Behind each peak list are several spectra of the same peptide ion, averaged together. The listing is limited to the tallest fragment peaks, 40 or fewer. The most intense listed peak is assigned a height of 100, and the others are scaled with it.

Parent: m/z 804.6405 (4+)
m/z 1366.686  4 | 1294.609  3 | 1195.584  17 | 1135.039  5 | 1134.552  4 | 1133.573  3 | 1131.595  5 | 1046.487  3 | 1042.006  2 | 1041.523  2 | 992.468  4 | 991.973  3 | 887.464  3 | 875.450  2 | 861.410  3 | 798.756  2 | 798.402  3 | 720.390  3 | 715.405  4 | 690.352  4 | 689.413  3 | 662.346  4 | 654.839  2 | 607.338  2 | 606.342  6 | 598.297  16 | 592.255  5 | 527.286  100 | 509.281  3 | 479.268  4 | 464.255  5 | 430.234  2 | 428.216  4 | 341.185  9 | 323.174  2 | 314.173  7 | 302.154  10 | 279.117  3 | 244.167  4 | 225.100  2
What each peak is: 244.167 (y2), 509.281 (y4), 592.255 (b5), 606.342 (y5), 607.338 (y5 13C), 861.410 (b8), 875.450 (y24^3), 991.973 (b18^2), 992.468 (b18^2 13C), 1041.523 (b19^2), 1046.487 (b10), 1134.552 (y10)
Candidate sequences:
1. GYFHSPATGQLMLDHPMVVADVQN(+0.98)PHQPK: 90%
Modified residues: deamidation on N24; Share of listed intensity explained: 15%; Bonds covered: 8 of 28

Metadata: Biological source: Escherichia coli. The peptide ions were fragmented by HCD.